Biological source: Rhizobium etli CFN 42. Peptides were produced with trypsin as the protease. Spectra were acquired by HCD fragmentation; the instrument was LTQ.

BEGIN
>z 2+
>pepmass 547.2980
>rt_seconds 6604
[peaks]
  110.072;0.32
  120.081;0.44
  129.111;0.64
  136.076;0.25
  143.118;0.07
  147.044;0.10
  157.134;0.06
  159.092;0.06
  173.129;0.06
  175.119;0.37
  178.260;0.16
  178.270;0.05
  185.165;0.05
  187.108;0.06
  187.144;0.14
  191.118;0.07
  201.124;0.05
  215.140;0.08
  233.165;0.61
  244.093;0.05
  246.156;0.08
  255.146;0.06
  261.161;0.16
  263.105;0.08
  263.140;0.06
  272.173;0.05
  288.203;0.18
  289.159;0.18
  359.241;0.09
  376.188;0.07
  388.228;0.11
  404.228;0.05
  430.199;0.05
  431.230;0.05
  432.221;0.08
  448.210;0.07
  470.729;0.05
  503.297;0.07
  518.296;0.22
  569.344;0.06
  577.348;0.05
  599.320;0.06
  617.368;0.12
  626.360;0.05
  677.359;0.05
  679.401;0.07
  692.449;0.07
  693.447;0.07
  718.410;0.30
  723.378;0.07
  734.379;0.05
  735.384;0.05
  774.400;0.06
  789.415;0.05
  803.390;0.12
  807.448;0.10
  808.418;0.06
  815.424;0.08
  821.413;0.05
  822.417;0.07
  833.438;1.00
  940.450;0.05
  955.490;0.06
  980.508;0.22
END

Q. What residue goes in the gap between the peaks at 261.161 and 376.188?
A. The interval measures 115.027 and matches aspartate (D), residue mass 115.027.

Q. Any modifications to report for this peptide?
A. No reportable modification.

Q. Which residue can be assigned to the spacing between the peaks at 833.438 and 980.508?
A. The distance between the peaks is 147.070, which fits the residue mass of phenylalanine (F), 147.068.

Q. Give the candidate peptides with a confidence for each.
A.
1. LFDTVTEIR (prob. 0.99)

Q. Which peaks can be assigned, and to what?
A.
- 120.081: immonium F
- 173.129: TV-CO internal
- 175.119: y(1)
- 201.124: TV internal
- 233.165: a(2)
- 261.161: b(2)
- 263.105: FD internal
- 288.203: y(2)
- 376.188: b(3)
- 518.296: y(4)
- 617.368: y(5)
- 677.359: b(6)
- 718.410: y(6)
- 815.424: y(7)-H2O
- 833.438: y(7)
- 980.508: y(8)